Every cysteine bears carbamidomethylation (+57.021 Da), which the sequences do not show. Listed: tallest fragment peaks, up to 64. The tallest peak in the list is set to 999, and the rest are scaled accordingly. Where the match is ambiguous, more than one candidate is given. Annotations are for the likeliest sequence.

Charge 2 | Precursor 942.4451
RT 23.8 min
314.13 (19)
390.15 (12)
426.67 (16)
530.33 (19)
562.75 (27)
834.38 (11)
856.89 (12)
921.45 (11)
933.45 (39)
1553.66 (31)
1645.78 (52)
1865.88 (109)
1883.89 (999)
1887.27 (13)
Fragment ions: 1883.89: precursor, 1645.78: y17, 933.45: precursor-H2O++, 1553.66: b16, 530.33: y6
ID: HTHGTGCTLASACAAGLAK 0.60
Measured neutral mass: 1882.876 Da

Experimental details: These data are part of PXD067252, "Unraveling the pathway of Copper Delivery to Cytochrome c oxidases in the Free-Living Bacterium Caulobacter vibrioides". Organism: Caulobacter vibrioides NA1000. Sample conditions: strain: NA1000; material: whole cells. The peptides come from proteins digested with trypsin. Instrument | timsTOF Pro.